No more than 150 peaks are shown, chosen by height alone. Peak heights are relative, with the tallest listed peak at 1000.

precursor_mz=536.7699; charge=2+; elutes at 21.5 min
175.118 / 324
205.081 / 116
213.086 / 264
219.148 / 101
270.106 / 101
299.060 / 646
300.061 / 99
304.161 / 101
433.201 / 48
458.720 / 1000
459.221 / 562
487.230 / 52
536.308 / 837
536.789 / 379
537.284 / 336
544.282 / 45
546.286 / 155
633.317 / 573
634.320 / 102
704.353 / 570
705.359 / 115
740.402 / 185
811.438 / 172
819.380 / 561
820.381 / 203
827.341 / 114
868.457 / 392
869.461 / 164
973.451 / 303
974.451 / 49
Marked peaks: 175.12 -> y_1, 304.16 -> y_2, 433.20 -> y_3, 546.29 -> y_4, 633.32 -> y_5, 704.35 -> y_6, 819.38 -> y_7, 458.72 -> y_8 2+, 973.45 -> y_9, 487.23 -> y_9 2+, 213.09 -> PD internal, 270.11 -> GPD internal, 459.22 -> y_8 2+ isotope, 634.32 -> y_5 isotope, 705.36 -> y_6 isotope, 820.38 -> y_7 isotope, 974.45 -> y_9 isotope
Best match: VGPDASIEER (0.99)
PTMs: none; Monoisotopic mass: 1071.5197 Da; Precursor mass error: +5.2 ppm; Bond coverage: 9 of 9; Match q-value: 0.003; Neutral mass: 1071.525 Da

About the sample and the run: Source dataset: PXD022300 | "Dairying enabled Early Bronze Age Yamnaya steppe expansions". Experimental condition: organism: Homo sapiens; material: dental calculus (ancient). Protease used: trypsin. Instrument of acquisition: Q Exactive HF.